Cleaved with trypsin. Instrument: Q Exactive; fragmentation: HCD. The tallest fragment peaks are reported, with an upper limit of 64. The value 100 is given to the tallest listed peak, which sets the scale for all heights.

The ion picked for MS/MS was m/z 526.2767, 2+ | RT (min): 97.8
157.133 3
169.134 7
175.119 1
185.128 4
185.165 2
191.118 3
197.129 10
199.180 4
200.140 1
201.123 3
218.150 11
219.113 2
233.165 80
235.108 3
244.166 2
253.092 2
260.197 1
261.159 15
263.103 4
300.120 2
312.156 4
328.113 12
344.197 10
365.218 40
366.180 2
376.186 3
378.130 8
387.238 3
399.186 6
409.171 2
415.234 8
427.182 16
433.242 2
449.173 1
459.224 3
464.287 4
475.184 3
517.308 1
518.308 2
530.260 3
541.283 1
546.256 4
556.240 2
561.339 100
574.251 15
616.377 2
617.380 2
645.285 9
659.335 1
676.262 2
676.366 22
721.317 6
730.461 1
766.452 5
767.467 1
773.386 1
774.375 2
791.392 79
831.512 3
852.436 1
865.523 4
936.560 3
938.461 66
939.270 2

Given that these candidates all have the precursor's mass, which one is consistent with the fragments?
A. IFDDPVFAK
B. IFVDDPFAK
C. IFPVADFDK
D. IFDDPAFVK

Which one? A, IFDDPVFAK.

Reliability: firm
Peak identities: {"y2": 218.150, "y3": 365.218, "y4": 464.287, "y5": 561.339, "y6": 676.366, "y7": 791.392, "y8": 938.461, "b2": 261.159, "b3": 376.186, "y2-H2O": 200.140, "y2-NH3": 201.123, "y6-NH3": 659.335, "y7-H2O": 773.386, "a2": 233.165, "internal-PV-CO": 169.134, "internal-FA-CO": 191.118, "internal-PV": 197.129, "internal-FA": 219.113, "internal-FD-CO": 235.108, "internal-FD": 263.103, "internal-DPV": 312.156, "internal-DDP": 328.113, "internal-PVF": 344.197, "internal-FDD": 378.130, "internal-PVFA": 415.234, "internal-DDPV": 427.182, "internal-DPVF": 459.224, "internal-FDDP": 475.184}